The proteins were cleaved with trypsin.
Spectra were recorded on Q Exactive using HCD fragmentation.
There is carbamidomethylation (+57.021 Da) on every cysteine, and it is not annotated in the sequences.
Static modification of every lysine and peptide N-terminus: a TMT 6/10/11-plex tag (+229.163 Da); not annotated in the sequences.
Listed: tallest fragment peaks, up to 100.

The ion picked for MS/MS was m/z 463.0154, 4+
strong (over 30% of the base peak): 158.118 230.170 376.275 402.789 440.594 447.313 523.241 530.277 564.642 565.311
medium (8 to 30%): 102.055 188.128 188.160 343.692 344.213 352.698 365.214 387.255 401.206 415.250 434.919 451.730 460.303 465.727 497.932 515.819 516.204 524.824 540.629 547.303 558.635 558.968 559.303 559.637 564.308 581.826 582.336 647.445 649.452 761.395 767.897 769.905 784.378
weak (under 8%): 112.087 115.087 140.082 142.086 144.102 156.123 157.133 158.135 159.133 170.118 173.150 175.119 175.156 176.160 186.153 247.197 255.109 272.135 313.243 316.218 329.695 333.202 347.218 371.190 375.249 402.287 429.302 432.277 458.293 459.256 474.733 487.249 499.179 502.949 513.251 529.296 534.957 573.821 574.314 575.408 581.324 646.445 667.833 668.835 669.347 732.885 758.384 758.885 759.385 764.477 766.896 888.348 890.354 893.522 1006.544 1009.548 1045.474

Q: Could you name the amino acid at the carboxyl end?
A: That is lysine (K).

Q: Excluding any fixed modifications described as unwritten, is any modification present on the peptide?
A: No, there is none to report.

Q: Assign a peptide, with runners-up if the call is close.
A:
#1 NADRDEDKAK 99%

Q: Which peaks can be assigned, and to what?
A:
whole tag: 230.170
y_3^2: 402.789
b_3: 530.277
b_7^2: 523.241
y_7^3: 440.594
y_2: 447.313
y_1: 376.275
b_1: 344.213
b_2: 415.250
y_4^2: 460.303
y_6^2: 582.336
y_5^2: 524.824
b_5^2: 401.206
y_5-18^2: 515.819
b_6^2: 465.727
a_2: 387.255
b_4^2: 343.692
internal DRDE: 516.204
b_5-17: 784.378
imm. E: 102.055
imm. R-17: 112.087
b_4-17: 669.347
a_1: 316.218
y_2-18: 429.302
b_3-17: 513.251
y_6-17^2: 573.821
b_7: 1045.474